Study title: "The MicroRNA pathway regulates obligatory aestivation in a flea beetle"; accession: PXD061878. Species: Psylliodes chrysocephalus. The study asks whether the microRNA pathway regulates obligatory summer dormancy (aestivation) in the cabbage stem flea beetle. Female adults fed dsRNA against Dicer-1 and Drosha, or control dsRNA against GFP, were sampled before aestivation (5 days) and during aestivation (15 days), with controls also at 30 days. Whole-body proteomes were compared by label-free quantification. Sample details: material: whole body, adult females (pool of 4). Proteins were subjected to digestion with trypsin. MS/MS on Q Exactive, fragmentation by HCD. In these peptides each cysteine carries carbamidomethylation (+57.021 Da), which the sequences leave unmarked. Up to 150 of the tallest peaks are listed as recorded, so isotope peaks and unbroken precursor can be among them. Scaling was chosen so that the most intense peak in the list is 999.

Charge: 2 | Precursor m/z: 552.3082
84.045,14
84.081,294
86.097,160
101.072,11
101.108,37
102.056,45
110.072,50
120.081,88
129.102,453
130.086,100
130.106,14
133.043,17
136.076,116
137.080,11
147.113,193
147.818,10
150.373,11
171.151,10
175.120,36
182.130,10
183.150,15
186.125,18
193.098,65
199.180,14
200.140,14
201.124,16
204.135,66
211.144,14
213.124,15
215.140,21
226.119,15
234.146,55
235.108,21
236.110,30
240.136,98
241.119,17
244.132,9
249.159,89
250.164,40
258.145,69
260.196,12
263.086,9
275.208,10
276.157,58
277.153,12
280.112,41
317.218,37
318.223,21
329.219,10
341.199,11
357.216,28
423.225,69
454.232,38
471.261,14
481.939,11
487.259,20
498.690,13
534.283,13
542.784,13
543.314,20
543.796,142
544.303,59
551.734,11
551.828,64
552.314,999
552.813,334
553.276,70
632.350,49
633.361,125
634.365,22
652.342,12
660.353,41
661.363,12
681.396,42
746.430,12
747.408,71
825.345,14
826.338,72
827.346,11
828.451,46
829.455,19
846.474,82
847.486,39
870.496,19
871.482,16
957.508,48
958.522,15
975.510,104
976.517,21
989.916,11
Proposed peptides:
#1 KEVNPLFEK	99%
Error: -0.4 ppm
Share of listed intensity explained: 48%
Cleavages seen: 7 of 8
From protein: 60S ribosomal protein L7a (PSYICH_LOCUS13198, A0A9P0D8N5)
Protein positions: 28-36
Organism: Psylliodes chrysocephalus
Observed mass: 1102.602 Da
Order taken from the database: P5-L6
Matched peaks: 84.045 is imm E-H2O, 84.081 is imm K-NH3, 86.097 is imm L/I, 101.108 is a(1), 102.056 is imm E, 120.081 is imm F, 129.102 is y(1)-H2O, 130.086 is y(1)-NH3, 130.106 is y(1)-H2O iso1, 147.113 is y(1), 183.150 is PL-CO internal, 211.144 is PL internal, 240.136 is b(2)-H2O, 241.119 is b(2)-NH3, 258.145 is b(2), 276.157 is y(2), 329.219 is a(3), 341.199 is b(6)++, 357.216 is b(3), 423.225 is y(3), 454.232 is b(4)-NH3, 471.261 is b(4), 487.259 is PLFE internal, 543.314 is precursor-H2O++, 543.796 is precursor-NH3++, 633.361 is y(5), 634.365 is y(5) iso1, 681.396 is b(6), 747.408 is y(6), 828.451 is b(7), 829.455 is b(7) iso1, 846.474 is y(7), 957.508 is b(8), 975.510 is y(8), 976.517 is y(8) iso1